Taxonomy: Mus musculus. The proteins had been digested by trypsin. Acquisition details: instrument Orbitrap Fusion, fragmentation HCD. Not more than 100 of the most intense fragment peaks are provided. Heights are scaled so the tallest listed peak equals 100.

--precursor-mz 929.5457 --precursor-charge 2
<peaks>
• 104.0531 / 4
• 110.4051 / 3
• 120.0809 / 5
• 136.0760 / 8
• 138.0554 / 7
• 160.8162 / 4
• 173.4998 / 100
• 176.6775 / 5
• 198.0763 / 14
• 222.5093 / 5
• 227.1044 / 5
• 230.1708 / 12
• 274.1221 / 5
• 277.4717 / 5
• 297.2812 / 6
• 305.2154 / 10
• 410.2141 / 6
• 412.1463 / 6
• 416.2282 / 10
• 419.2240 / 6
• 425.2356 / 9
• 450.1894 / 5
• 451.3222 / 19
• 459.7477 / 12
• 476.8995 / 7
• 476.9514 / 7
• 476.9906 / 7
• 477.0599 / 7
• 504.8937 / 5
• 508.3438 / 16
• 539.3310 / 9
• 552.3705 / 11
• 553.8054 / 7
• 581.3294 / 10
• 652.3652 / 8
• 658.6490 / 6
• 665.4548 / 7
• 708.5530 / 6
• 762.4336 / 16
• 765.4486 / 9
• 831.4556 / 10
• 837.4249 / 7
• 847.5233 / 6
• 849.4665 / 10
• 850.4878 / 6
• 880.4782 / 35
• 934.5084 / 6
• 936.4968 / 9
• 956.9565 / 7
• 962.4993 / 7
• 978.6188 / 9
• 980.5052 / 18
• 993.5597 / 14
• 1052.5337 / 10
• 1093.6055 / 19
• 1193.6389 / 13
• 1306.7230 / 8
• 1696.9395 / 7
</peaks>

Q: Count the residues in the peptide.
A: 11 residues.

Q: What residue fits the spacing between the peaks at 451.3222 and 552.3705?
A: Gap 101.0483: threonine (T), residue mass 101.0477.

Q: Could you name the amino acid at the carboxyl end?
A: K, that is, lysine.

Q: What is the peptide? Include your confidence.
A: {"(tmtpro)-FEALDLAELTK(tmtpro)": "firm"}

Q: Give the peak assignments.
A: 451.3222 = y1 +K(tmtpro); 552.3705 = y2 +T; 665.4548 = y3 +L; 978.6188 = y6 +LAE; 581.3294 = b2 +(tmtpro)-FE; 652.3652 = b3 +A; 765.4486 = b4 +L; 880.4782 = b5 +D; 993.5597 = b6 +L; 1193.6389 = b8 +AE; 1306.7230 = b9 +L; 847.5233 = y5-H2O; 120.0809 = imm F; 305.2154 = tag ion

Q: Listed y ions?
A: y1, y2, y3 and y6.